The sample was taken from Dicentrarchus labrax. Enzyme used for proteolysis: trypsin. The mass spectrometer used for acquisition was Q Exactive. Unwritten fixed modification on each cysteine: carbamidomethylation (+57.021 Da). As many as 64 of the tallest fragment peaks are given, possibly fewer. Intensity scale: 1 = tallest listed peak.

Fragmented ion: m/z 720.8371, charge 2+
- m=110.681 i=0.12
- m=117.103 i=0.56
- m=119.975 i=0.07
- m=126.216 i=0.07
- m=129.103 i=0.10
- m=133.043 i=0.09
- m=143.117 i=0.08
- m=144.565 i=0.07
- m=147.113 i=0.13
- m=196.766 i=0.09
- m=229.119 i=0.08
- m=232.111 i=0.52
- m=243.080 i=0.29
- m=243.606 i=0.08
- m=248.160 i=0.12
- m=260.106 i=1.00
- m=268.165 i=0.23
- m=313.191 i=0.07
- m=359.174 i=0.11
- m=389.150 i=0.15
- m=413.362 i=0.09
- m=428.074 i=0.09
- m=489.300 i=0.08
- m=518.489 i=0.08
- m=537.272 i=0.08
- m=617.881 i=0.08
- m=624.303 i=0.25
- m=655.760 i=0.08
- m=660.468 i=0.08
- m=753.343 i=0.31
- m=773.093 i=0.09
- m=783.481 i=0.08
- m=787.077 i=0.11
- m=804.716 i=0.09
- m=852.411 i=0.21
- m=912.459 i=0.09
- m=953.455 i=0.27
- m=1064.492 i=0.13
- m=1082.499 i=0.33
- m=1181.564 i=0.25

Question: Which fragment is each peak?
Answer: 147.113 = y1, 248.160 = y2, 537.272 = y5, 624.303 = y6, 753.343 = y7, 852.411 = y8, 953.455 = y9, 1082.499 = y10, 1181.564 = y11, 260.106 = b2, 359.174 = b3, 129.103 = y1-H2O, 1064.492 = y10-H2O, 232.111 = a2, 229.119 = int. VE, 389.150 = int. CVE, 133.043 = Imm-C(cam)

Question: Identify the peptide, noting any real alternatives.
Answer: {"VCVETVESGTMTK": "99%"}

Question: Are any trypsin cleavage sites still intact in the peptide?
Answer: None were missed.

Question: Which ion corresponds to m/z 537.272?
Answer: That's y5 at m/z 537.272, in other words the last 5 residues (GTMTK), charge 1+.